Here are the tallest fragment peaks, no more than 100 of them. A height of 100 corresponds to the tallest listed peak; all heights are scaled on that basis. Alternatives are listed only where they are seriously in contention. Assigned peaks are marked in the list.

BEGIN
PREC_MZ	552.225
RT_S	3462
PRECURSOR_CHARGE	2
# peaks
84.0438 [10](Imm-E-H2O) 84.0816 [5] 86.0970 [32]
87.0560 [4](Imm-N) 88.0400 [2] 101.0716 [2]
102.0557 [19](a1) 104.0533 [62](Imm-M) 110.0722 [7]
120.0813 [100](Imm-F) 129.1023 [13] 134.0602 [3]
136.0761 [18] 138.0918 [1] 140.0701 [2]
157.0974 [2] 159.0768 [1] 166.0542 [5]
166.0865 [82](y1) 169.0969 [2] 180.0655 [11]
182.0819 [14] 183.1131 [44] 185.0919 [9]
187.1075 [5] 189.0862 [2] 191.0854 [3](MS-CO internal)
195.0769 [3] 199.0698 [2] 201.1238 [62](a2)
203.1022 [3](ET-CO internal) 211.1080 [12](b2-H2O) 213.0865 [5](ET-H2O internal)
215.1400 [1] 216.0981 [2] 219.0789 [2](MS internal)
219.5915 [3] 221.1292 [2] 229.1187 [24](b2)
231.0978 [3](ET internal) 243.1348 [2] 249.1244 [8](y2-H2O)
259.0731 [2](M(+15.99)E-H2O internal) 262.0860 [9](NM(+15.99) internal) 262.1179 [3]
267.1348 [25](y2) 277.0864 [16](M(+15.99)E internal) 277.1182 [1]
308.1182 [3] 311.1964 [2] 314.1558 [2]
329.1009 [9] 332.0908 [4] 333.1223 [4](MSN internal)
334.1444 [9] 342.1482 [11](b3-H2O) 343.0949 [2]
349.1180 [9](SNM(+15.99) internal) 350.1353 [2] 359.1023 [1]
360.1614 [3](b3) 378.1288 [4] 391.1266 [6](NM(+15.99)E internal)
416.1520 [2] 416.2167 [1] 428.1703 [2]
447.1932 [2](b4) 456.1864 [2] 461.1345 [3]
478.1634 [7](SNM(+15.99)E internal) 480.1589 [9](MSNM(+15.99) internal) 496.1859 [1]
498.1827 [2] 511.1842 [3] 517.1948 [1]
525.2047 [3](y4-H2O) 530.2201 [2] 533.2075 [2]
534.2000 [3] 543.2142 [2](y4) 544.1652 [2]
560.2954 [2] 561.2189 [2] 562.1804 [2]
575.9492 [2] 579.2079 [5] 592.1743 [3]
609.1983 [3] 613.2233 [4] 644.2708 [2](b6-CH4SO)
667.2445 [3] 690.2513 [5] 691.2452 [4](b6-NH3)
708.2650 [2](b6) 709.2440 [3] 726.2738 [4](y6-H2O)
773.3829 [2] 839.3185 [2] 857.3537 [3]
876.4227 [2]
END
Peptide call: EVMSNM(+15.99)ETF, 99%
Molecular formula: C45H70N10O18S2; Monoisotopic mass: 1102.4311 Da; Backbone bonds with an ion: 7 of 8; Protein match: Transcription factor SOX-10 (SOX10, P56693); Residues: 284-292; Taxon: Homo sapiens; Neutral mass: 1102.435 Da

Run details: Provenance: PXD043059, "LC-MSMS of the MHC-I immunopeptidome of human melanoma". The origin of the sample is Homo sapiens. The peptides went into the measurement without being digested by a protease. The data come from orbitrap.